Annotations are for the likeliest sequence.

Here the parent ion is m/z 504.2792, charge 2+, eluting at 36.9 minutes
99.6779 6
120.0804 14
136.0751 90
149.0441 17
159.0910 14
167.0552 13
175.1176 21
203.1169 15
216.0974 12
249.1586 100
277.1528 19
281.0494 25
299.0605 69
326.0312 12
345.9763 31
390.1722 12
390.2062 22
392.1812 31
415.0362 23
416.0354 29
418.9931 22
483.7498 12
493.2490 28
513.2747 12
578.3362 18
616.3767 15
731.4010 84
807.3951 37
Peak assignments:
m/z 175.1176: y1
m/z 390.2062: y3
m/z 616.3767: y5
m/z 731.4010: y6
m/z 277.1528: b2
m/z 392.1812: b3
m/z 249.1586: a2
m/z 216.0974: TN internal
m/z 136.0751: immonium Y
Putative IDs:
1. YLDIITNR | 95%
Mods: none; Precursor mass error: -0.9 ppm; Matched intensity: 49%; Backbone bonds with an ion: 4 of 7; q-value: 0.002; Observed mass: 1006.544 Da

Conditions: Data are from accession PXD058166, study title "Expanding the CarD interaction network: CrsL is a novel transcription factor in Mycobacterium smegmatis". The sample under study is from Mycolicibacterium smegmatis. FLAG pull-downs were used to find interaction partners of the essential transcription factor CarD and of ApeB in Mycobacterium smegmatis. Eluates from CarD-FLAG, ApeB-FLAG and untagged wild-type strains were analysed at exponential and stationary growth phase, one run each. The sample: material: cells; genotype: wild type (untagged); time: stationary phase (24 h); medium: Middlebrook 7H9 with 0.2% glycerol and 0.05% Tween 80; extract: anti-FLAG immunoprecipitation eluate. For digestion, trypsin was used. Mass spectrometer: Orbitrap Fusion Lumos. Fragmentation method: HCD.